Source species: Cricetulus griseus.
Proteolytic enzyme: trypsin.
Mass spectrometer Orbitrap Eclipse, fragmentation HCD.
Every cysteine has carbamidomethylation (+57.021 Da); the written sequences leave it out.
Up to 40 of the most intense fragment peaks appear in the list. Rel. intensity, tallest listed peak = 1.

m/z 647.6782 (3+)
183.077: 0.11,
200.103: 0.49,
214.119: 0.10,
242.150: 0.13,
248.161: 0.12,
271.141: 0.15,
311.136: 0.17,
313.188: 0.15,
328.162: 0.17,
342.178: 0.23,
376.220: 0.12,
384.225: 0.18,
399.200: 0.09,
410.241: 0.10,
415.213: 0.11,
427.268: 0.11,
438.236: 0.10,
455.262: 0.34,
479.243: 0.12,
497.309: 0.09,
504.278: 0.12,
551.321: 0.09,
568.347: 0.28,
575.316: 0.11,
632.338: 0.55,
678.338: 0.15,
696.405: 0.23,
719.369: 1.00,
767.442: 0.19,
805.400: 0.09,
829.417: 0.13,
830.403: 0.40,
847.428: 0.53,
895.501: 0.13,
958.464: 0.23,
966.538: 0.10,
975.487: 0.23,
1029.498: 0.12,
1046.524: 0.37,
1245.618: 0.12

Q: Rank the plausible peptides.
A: AAAQLLQAQAQQSGAQQTK, near certain

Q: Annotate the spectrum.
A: 248.161 (y2); 376.220 (y3); 504.278 (y4); 575.316 (y5); 632.338 (y6); 719.369 (y7); 847.428 (y8); 975.487 (y9); 1046.524 (y10); 1245.618 (y12); 214.119 (b3); 342.178 (b4); 455.262 (b5); 568.347 (b6); 696.405 (b7); 767.442 (b8); 895.501 (b9); 966.538 (b10); 829.417 (y8-H2O); 830.403 (y8-NH3); 415.213 (y8-H2O²⁺); 958.464 (y9-NH3); 479.243 (y9-H2O²⁺); 1029.498 (y10-NH3); 678.338 (y13-H2O²⁺); 438.236 (b5-NH3); 551.321 (b6-NH3); 427.268 (a5); 200.103 (int AQ); 242.150 (int QL); 271.141 (int AAQ); 313.188 (int AQL); 328.162 (int QAQ); 384.225 (int AAQL); 399.200 (int QAQA)

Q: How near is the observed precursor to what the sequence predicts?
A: The theoretical m/z is 647.6765, which gives an error of +2.7 ppm.